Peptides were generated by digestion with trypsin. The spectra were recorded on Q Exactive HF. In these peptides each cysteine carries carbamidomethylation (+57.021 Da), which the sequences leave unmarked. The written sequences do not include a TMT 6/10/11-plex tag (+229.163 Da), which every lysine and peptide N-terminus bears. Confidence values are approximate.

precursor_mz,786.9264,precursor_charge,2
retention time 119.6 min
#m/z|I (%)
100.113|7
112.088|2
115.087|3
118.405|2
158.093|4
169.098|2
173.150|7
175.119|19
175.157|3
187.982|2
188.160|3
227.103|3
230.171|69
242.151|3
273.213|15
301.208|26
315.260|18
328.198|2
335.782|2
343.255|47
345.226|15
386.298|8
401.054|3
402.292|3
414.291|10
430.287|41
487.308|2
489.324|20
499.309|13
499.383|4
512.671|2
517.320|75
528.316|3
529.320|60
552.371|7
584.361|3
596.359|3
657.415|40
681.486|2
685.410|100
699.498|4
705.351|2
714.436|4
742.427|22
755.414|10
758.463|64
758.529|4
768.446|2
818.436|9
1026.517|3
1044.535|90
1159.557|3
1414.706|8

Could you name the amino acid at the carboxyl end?
Arginine [R].

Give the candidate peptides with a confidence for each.
ALDPEISSGEGLR
Confidence: 0.99
Other possibilities: none

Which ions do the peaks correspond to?
imm R-17 = 112.088; y1-17 = 158.093; y1 = 175.119; whole tag = 230.171; a1 = 273.213; b1 = 301.208; y3-17 = 328.198; y3 = 345.226; a2 = 386.298; b2 = 414.291; b3 = 529.320; y7 = 705.351; b5 = 755.414; y8 = 818.436; y10-18 = 1026.517; y10 = 1044.535; y11 = 1159.557

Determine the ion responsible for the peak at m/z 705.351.
The ion y7 gives the peak at m/z 705.351; it corresponds to the last 7 residues (SSGEGLR), charge 1+.

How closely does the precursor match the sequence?
Against the calculated m/z of 786.9252, the error is +1.6 ppm.

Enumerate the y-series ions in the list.
y1, y3, y7, y8, y10 and y11.